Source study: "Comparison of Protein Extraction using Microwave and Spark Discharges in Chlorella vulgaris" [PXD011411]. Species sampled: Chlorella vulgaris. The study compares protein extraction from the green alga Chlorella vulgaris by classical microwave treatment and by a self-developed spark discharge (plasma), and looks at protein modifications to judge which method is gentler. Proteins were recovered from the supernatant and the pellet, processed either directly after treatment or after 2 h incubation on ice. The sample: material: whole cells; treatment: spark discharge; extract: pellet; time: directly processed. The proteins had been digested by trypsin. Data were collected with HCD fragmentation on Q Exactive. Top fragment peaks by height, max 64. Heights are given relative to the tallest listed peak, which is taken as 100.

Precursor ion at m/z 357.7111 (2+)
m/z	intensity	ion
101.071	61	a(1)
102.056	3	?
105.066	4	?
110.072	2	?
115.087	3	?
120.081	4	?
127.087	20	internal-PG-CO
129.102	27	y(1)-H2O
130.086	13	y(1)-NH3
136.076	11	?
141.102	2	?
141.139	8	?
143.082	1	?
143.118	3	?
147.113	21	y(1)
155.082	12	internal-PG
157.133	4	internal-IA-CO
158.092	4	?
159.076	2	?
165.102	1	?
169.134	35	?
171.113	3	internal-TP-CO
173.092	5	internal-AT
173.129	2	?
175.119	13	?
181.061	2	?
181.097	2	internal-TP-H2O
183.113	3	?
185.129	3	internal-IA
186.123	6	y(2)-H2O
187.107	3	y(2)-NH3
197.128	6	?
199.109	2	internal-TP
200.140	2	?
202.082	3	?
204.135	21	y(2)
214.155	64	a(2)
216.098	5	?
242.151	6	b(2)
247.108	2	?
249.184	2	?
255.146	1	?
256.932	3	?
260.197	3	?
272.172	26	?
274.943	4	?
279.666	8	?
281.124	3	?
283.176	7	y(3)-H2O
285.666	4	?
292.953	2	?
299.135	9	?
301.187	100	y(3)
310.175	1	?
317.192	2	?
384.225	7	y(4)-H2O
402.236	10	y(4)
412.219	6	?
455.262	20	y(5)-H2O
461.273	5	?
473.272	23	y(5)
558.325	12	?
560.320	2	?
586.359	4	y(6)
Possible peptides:
1. (cam)-AIATPGK (confidence 90%)
Share of listed intensity explained: 67%
Bonds covered: 6 of 6
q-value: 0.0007
Source protein: Fructose-bisphosphate aldolase (D9Q98_009791, A0A9D4TF04)
Protein positions: 23-29
Taxon: Chlorella vulgaris
Observed mass: 713.408 Da
Stretches of unproven order: none